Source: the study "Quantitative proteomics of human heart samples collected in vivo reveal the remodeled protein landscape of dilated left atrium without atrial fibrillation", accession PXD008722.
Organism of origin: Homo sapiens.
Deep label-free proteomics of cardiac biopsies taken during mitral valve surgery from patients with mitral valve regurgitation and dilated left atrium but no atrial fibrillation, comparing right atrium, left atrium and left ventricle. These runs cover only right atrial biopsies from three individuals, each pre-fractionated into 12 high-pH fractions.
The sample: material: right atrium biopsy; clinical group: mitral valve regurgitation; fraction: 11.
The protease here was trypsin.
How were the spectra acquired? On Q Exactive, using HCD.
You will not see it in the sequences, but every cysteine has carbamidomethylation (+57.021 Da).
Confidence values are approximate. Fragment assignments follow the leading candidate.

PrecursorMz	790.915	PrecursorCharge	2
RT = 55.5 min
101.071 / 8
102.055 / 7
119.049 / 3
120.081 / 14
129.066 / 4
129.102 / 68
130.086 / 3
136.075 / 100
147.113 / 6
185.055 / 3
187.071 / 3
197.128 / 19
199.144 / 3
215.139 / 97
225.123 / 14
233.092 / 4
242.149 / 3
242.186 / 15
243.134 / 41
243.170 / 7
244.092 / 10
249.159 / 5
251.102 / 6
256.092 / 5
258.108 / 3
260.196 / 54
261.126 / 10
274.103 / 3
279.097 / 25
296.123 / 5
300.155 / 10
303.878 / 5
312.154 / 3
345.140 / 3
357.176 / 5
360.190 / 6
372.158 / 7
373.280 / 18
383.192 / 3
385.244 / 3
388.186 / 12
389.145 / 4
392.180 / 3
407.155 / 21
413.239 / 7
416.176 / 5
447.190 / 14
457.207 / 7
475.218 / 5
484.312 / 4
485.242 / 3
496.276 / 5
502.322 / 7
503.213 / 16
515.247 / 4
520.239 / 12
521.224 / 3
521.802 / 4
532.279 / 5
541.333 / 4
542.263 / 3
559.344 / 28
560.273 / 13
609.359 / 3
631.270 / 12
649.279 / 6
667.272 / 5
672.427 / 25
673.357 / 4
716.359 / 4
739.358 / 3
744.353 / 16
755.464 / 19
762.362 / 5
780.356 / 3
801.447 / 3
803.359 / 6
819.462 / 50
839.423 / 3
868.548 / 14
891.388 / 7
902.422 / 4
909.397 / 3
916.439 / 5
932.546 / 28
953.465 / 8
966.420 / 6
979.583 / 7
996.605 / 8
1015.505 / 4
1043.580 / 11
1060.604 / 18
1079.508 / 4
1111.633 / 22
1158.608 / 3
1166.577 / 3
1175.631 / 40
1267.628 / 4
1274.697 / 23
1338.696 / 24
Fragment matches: 260.196 [y2], 373.280 [y3], 502.322 [y4], 559.344 [y5], 672.427 [y6], 819.462 [y7], 932.546 [y8], 1060.604 [y9], 1175.631 [y10], 1338.696 [y11], 243.134 [b2], 521.224 [b4], 649.279 [b5], 762.362 [b6], 909.397 [b7], 1079.508 [b9], 242.186 [y2-H2O], 243.170 [y2-NH3], 484.312 [y4-H2O], 541.333 [y5-H2O], 755.464 [y7-CH4SO], 801.447 [y7-H2O], 868.548 [y8-CH4SO], 996.605 [y9-CH4SO], 1043.580 [y9-NH3], 521.802 [y9-H2O^2+], 1111.633 [y10-CH4SO], 1158.608 [y10-NH3], 1274.697 [y11-CH4SO], 225.123 [b2-H2O], 388.186 [b3-H2O], 503.213 [b4-H2O], 631.270 [b5-H2O], 744.353 [b6-H2O], 891.388 [b7-H2O], 1015.505 [b9-CH4SO], 716.359 [b12-H2O^2+], 102.055 [a1], 215.139 [a2], 187.071 [int. GE], 242.149 [int. QI], 244.092 [int. DQ], 251.102 [int. YD-CO], 261.126 [int. IM[+15.9949]], 279.097 [int. YD], 300.155 [int. LGE], 357.176 [int. DQI], 392.180 [int. LYD], 407.155 [int. YDQ], 413.239 [int. LGEI], 447.190 [int. M[+15.9949]LGE], 520.239 [int. LYDQ], 101.071 [Imm-Q], 136.075 [Imm-Y]
Call: ELYDQIM[+15.9949]LGEIKL
Assignment confidence: 99%
Molecular formula: C71H117N15O23S; Intensity explained: 76%; Backbone bonds with an ion: 10 of 12; Taxon: Homo sapiens; Observed mass: 1579.815 Da; Order not shown by the fragments: E1-L2, K12-L13
Probably co-isolated: DSAAAVVVYDITNVNSFQQTTK, charge 3, m/z 791.06; its peaks: 147.113 [y1], 274.103 [b3], 345.140 [b4], 416.176 [b5], 515.247 [b6], 839.423 [y7], 953.465 [y8], 1166.577 [y10], 1267.628 [y11]